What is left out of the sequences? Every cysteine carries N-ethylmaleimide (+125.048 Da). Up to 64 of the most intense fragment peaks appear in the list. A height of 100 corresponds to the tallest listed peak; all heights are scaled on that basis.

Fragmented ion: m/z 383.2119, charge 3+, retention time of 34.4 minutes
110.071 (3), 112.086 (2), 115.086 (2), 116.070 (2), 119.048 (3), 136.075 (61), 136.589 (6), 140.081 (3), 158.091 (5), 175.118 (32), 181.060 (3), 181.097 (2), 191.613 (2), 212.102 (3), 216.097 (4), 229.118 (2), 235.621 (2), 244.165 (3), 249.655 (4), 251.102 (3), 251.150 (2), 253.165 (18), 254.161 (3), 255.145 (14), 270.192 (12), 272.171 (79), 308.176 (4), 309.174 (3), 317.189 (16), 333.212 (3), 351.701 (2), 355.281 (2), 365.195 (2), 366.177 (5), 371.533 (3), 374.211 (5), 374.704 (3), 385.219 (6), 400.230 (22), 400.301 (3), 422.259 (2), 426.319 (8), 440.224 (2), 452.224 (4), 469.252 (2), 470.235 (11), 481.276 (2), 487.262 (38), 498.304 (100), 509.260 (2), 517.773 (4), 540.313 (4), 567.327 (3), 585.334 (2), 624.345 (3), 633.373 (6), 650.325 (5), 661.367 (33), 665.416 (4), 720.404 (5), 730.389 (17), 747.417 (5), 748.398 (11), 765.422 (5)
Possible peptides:
#1 LRLDYSQPR (confident, 99%)
Mods: none | Chemical formula: C50H82N16O15 | Error: -0.6 ppm | Bonds covered: 7 of 8 | Observed mass: 1146.614 Da
What each peak is: y1 = 175.118; y2 = 272.171; y2 2+ = 136.589; y3 = 400.230; y4 = 487.262; y5 = 650.325; y8 2+ = 517.773; b2 = 270.192; b4 = 498.304; b4 2+ = 249.655; b5 = 661.367; b6 = 748.398; b6 2+ = 374.704; y1-NH3 = 158.091; y2-H2O = 254.161; y2-NH3 = 255.145; y4-H2O = 469.252; y4-NH3 = 470.235; y4-NH3 2+ = 235.621; y8-NH3 2+ = 509.260; b2-NH3 = 253.165; b4-NH3 = 481.276; b6-H2O = 730.389; a3 = 355.281; a5 = 633.373; a6 = 720.404; int(SQ) = 216.097; int(LD) = 229.118; int(YS) = 251.102; int(RLD) = 385.219; Imm-R-NH3 = 112.086; Imm-Y = 136.075

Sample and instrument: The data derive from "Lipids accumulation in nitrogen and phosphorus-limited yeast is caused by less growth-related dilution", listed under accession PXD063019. Species listed for the study: Yarrowia lipolytica and Rhodotorula toruloides. Protein digestion was performed with trypsin. These are HCD spectra.